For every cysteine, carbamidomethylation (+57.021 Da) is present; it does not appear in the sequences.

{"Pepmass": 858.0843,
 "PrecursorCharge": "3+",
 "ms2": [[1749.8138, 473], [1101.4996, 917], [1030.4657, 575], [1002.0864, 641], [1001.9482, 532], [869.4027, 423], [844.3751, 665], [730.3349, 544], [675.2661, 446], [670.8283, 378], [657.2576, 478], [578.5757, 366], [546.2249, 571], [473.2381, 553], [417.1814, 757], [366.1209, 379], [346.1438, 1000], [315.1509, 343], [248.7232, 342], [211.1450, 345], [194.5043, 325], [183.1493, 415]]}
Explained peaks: {"473.2381": "y4", "730.3349": "y7", "844.3751": "y8", "1030.4657": "y9", "1101.4996": "y10", "346.1438": "b3", "417.1814": "b4", "546.2249": "b5", "675.2661": "b6", "657.2576": "b6-H2O", "869.4027": "b8-H2O", "183.1493": "int(PL-CO)", "211.1450": "int(PL)"}
Top hit: [Formyl]-IGM[Oxidation]AEEIVPLFQVAWNDAANPDK (confidence 40%)
Neutral mass: 2571.231 Da

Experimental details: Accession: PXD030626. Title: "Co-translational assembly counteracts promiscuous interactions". Species sampled: Saccharomyces cerevisiae. Conditions of this sample: material: affinity pull-down eluate. Proteolytic enzyme: trypsin. MS used: Orbitrap Fusion Lumos. Fragments with a clear isotope pattern were recalculated as singly charged ions.